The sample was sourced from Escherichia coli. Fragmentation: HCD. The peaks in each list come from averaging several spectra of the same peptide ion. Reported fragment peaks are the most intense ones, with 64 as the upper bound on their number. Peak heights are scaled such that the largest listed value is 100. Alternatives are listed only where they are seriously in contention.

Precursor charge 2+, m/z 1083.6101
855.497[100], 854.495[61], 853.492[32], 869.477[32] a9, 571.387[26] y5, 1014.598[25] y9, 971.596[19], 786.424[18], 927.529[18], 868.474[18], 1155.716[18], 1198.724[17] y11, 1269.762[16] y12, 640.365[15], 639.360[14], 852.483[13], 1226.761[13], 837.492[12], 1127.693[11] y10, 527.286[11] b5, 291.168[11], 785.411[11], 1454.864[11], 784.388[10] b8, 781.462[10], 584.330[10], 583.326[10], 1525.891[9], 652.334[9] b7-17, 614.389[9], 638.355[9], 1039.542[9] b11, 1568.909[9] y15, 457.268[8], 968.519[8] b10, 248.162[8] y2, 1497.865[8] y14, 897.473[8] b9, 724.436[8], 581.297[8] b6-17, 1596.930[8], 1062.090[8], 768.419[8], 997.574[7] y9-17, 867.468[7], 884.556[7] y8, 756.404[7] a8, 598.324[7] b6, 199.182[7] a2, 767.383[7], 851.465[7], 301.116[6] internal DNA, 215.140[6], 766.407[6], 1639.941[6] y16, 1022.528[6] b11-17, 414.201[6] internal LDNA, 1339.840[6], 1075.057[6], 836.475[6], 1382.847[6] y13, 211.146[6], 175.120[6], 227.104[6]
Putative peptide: LLDNAAADLAAIS[+43.0058]GQKPLITK
Confidence in the match: 99%
Modified residues: carbamylation on S13
Elemental formula: C95H164N26O31
Theoretical neutral mass: 2165.2056 Da
Share of listed intensity explained: 34%
Protein's organism: Escherichia coli
Order not shown by the fragments: L1-A5, G14-K16, P17-I19, T20-K21